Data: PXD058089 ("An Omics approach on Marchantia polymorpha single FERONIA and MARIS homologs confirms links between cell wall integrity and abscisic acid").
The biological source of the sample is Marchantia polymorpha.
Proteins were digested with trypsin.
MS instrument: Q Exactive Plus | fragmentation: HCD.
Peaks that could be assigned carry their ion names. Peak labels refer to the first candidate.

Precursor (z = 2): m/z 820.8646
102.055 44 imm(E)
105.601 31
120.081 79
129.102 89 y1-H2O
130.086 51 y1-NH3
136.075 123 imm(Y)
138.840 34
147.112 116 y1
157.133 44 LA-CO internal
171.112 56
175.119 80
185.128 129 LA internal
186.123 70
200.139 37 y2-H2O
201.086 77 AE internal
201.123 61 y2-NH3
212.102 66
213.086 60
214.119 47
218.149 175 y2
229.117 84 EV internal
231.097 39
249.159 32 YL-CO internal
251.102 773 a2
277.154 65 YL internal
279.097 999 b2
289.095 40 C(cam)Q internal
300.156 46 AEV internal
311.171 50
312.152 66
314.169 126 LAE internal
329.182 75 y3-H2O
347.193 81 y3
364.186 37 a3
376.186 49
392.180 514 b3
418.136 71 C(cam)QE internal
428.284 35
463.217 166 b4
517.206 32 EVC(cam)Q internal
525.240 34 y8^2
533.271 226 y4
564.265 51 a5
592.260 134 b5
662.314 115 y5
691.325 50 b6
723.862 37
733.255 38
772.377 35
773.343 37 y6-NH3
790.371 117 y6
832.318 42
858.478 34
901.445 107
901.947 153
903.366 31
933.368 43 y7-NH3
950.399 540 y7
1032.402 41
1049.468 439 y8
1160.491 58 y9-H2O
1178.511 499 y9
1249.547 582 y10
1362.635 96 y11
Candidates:
* DYLAEVC(cam)QEWEAK, almost certain, 99%
Mods: carbamidomethylation on C7; Elemental formula: C72H105N17O25S; Calculated monoisotopic mass: 1639.7188 Da; Mass error: -2.5 ppm; Share of listed intensity explained: 85%; Cleavages seen: 11 of 12; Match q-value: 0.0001; Protein: DUF1731 domain-containing protein (AXG93_786s1230, A0A176WIY7); Order not shown by the fragments: D1-Y2